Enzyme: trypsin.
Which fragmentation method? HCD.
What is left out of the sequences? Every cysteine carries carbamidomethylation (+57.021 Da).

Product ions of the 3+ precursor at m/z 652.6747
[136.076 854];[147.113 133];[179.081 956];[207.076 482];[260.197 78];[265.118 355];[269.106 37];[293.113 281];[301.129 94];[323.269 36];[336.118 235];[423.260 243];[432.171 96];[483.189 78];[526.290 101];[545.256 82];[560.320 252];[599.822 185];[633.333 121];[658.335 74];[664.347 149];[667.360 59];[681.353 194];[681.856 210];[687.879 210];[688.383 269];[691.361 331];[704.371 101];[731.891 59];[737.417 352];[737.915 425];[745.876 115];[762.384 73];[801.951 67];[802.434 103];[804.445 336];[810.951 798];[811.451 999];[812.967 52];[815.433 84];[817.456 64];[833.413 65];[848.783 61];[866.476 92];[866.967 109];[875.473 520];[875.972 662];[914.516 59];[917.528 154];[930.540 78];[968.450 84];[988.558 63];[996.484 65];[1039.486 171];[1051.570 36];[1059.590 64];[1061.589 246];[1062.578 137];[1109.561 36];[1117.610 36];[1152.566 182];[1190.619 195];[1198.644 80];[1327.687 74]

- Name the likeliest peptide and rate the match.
  [+43.0058]-YEFVTREALLMHYLK [very high, 99%]

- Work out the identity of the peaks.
  - y13 2+ 13C, 811.451
- a1, 179.081
- imm Y, 136.076
- y13 2+, 810.951
- y14 2+ 13C, 875.972
- y14 2+, 875.473
- b1, 207.076
- y12 2+ 13C, 737.915
- y12 2+, 737.417
- y6, 804.445
- y5, 691.361
- y11 2+ 13C, 688.383
- y4, 560.320
- y3, 423.260
- b2, 336.118
- y11 2+, 687.879
- b9, 1152.566
- b8, 1039.486
- y7, 917.528
- y1, 147.113
- b10 2+, 633.333
- y14-NH3 2+, 866.967
- y13-NH3 2+, 802.434
- internal-MHY, 432.171
- internal-HY, 301.129
- b7, 968.450
- internal-LMHY, 545.256
- b3, 483.189
- y2, 260.197
- y13-H2O 2+, 801.951
- y8, 988.558
- internal-MH, 269.106
- y9, 1117.610

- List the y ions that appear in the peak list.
  y1, y2, y3, y4, y5, y6, y7, y8, y9, y11, y12, y13 and y14.

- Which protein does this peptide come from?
  Zinc finger protein Rlf (RLF, Q13129), residues 1136 to 1150.